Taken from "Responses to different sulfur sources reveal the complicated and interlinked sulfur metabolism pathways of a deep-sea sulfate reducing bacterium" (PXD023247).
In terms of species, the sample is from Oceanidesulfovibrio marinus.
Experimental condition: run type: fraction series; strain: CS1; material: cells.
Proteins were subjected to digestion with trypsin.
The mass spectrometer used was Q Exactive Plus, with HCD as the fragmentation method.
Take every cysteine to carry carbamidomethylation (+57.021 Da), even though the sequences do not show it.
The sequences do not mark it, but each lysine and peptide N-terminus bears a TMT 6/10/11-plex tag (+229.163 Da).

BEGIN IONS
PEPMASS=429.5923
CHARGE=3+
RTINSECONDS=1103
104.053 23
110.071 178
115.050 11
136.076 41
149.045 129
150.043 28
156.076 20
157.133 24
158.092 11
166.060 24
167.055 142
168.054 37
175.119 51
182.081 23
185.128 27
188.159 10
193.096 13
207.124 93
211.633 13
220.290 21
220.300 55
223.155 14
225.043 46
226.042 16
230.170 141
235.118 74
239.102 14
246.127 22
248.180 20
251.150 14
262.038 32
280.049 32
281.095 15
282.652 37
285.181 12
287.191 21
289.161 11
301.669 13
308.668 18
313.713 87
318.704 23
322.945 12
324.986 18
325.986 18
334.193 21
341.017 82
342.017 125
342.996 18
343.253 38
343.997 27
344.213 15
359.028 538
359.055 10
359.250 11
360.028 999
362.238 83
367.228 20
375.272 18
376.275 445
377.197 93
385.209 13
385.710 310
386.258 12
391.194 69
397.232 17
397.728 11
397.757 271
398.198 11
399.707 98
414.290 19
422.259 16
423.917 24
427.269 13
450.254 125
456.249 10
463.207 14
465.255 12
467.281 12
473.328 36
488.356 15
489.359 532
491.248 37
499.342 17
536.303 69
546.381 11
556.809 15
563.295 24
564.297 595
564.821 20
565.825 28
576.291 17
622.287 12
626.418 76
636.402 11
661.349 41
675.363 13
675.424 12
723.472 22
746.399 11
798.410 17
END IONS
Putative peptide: GYNPHIK, 99%
Monoisotopic mass: 1285.7549 Da
Share of listed intensity explained: 39%
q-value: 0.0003
Observed mass: 1285.755 Da
Stretches of unproven order: none
Annotated peaks: 564.297 -> b3, 489.359 -> y2, 376.275 -> y1, 110.071 -> Imm-H, 230.170 -> whole tag, 450.254 -> b2, 399.707 -> b5++, 313.713 -> y3++, 362.238 -> y4++, 626.418 -> y3, 536.303 -> a3, 391.194 -> b5-NH3++, 661.349 -> b4, 136.076 -> Imm-Y, 423.917 -> prec-NH3+++, 723.472 -> y4, 287.191 -> b1, 798.410 -> b5, 422.259 -> a2, 359.250 -> y1-NH3, 456.249 -> b6++